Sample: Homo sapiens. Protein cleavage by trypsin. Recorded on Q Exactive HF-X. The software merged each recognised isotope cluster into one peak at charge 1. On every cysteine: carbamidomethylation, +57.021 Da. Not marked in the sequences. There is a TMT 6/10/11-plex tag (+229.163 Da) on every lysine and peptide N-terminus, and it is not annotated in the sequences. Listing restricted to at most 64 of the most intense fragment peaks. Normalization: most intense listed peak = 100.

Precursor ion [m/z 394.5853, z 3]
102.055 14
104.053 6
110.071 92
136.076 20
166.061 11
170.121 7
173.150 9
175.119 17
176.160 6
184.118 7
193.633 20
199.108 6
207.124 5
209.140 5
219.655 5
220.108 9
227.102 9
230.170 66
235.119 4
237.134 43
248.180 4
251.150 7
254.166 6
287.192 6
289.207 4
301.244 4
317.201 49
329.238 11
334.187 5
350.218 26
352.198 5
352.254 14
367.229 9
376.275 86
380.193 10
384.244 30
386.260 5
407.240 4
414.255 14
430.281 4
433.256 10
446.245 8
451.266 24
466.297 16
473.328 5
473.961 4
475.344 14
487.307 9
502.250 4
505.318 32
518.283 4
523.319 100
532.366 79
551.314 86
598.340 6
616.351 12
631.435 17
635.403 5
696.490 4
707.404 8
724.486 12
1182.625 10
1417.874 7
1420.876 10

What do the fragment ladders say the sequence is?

In neutral form, the 3+ precursor at m/z 394.5853 has a mass of 1180.734 Da.

Start at 19.018 (water plus a proton) and follow the y series from the C-terminus:
y1 376.275: +357.257 = K(+229.16)
y2 475.344: +99.069 = V
y3 532.366: +57.022 = G
y4 631.435: +99.069 = V
Delta (MH+ - last y): 550.31 = an unread stretch

b ladder, read from the N-terminal end, beginning with a proton (1.007):
b1 317.201: +316.194 = S with the terminal +229.16
b2 414.255: +97.054 = P
b3 551.314: +137.059 = H
b ion 707.404: +156.090 = possibly R, or G + V (order not shown)
From the final b ion to the full peptide (MH+, water subtracted): 456.33 = possibly K(+229.16) + V (order not shown)

The peptide that matches is SPHVGVK, with a calculated mass of 1180.733 Da.

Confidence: almost certain
Annotated peaks: 523.32 a3, 110.07 imm(H), 551.31 b3, 376.28 y1, 532.37 y3, 230.17 intact tag, 317.20 b1, 237.13 internal-HV, 631.44 y4, 414.26 b2, 475.34 y2, 707.40 b5, 386.26 a2, 207.12 internal-PH-CO, 209.14 internal-HV-CO, 334.19 internal-PHV, 235.12 internal-PH, 289.21 a1